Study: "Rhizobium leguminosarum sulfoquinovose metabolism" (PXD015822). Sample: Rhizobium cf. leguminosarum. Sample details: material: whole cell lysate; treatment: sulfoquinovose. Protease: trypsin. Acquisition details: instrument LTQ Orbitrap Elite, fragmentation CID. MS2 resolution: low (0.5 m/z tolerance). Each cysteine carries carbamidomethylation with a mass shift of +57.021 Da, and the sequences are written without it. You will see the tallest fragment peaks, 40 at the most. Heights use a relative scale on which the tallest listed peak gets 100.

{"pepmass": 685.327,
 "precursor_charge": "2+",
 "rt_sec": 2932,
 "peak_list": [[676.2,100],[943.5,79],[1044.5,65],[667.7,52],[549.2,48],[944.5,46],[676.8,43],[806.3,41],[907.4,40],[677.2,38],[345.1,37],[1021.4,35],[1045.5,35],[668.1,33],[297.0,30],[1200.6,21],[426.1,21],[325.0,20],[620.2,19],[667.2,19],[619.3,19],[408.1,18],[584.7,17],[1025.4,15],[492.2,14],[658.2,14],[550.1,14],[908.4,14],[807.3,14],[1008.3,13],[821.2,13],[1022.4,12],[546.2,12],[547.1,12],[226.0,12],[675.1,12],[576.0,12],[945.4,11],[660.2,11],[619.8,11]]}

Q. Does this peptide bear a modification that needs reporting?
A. The answer is no.

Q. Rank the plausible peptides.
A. GGSFNTEQGFGLR
Assignment confidence: high

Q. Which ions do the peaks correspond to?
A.
* 345.1 = y3
* 492.2 = y4
* 546.2 = b6-H2O
* 549.2 = y5
* 550.1 = y5 M+1
* 584.7 = y10^2+
* 619.3 = y11-H2O^2+
* 660.2 = y6-NH3
* 675.1 = b7-H2O
* 676.2 = p-H2O^2+
* 806.3 = y7
* 807.3 = y7 M+1
* 821.2 = b8
* 907.4 = y8
* 908.4 = y8 M+1
* 1008.3 = b10-NH3
* 1021.4 = y9
* 1022.4 = y9 M+1
* 1025.4 = b10